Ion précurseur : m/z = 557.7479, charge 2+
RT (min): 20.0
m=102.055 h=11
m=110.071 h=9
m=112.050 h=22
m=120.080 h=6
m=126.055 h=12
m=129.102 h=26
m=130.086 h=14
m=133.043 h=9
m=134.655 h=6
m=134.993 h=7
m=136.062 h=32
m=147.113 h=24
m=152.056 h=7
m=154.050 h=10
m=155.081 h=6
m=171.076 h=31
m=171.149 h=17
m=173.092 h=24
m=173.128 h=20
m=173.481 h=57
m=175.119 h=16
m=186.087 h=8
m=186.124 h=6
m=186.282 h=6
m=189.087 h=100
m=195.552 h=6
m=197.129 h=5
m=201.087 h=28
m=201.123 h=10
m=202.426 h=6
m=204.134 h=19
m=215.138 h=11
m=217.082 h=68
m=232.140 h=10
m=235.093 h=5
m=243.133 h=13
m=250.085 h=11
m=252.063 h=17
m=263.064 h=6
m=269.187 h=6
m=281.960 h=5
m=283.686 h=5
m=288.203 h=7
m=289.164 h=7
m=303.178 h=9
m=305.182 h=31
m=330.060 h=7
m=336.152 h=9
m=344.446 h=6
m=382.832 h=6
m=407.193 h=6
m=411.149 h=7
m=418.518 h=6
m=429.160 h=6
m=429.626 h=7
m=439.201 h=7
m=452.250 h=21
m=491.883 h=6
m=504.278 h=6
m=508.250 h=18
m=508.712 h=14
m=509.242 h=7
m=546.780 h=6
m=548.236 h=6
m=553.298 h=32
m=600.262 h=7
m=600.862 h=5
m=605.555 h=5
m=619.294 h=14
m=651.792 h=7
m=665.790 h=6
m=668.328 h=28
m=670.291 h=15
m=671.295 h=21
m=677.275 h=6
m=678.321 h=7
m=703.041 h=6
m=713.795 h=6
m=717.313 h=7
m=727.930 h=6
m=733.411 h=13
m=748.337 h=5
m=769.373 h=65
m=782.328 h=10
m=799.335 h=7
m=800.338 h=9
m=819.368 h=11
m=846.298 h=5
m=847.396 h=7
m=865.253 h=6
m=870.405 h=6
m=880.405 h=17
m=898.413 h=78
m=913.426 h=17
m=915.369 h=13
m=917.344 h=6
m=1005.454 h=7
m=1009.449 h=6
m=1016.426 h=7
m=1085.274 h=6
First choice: SEETDTFTGK, 99%
Chemical formula: C46H71N11O21
Share of listed intensity explained: 40%
Backbone bonds with an ion: 8 of 9
Measured neutral mass: 1113.481 Da
Residues whose order the peaks leave open: S1-E2
Ions assigned:
mz,ion
102.06,imm(E)
120.08,imm(F)
129.10,y(1)-18
130.09,y(1)-17
147.11,y(1)
186.12,y(2)-18
189.09,a(2)
204.13,y(2)
217.08,b(2)
305.18,y(3)
407.19,internal TFTG
429.16,b(4)-18
452.25,y(4)
553.30,y(5)
668.33,y(6)
769.37,y(7)
880.41,y(8)-18
898.41,y(8)
1009.45,y(9)-18

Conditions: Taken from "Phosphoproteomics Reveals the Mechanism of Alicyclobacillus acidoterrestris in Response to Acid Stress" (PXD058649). The sample comes from Alicyclobacillus acidoterrestris. Digested with trypsin. Acquisition: HCD on Q Exactive HF.